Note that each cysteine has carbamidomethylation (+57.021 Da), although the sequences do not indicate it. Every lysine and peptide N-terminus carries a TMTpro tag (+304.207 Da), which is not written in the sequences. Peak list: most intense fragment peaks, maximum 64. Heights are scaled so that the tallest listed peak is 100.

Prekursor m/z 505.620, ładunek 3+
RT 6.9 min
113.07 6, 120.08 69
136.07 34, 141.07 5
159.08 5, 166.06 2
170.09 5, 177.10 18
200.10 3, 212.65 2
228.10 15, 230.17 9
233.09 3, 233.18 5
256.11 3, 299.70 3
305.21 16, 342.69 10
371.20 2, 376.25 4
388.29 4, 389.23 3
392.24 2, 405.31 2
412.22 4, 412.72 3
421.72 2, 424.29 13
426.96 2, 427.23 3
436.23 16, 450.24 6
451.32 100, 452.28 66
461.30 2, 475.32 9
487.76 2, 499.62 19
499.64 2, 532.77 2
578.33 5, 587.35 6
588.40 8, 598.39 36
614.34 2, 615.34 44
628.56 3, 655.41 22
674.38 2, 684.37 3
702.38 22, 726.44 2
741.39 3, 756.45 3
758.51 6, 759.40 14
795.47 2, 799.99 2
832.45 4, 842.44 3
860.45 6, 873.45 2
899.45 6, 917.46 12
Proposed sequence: FYSGTGFK (0.99)
Molecular formula: C60[13C]14H109N11[15N]4O18; Calculated mass: 1513.8426 Da; Cleavages seen: 7 of 7; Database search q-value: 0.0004; From protein: V-type proton ATPase 116 kDa subunit a 1 (ATP6V0A1, Q93050); Organism: Homo sapiens
Peak labels:
451.32,y1
598.39,y2
299.70,y2++
655.41,y3
756.45,y4
452.28,b1
615.34,b2
702.38,b3
759.40,b4
860.45,b5
917.46,b6
795.47,y5-H2O
684.37,b3-H2O
741.39,b4-H2O
842.44,b5-H2O
899.45,b6-H2O
424.29,a1
587.35,a2
674.38,a3
832.45,a5
499.62,precursor-H2O+++
141.07,internal-GT-H2O
159.08,internal-GT
120.08,F immonium
136.07,Y immonium
305.21,tag ion

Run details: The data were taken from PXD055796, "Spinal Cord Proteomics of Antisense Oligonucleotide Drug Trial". The sample originates from Homo sapiens. Sample conditions: run type: fraction series; material: spinal cord tissue; extract: high-pH reversed-phase peptide fraction; fraction: 28. Protease used: trypsin. Tandem mass spectra were obtained on Orbitrap Astral by means of HCD fragmentation.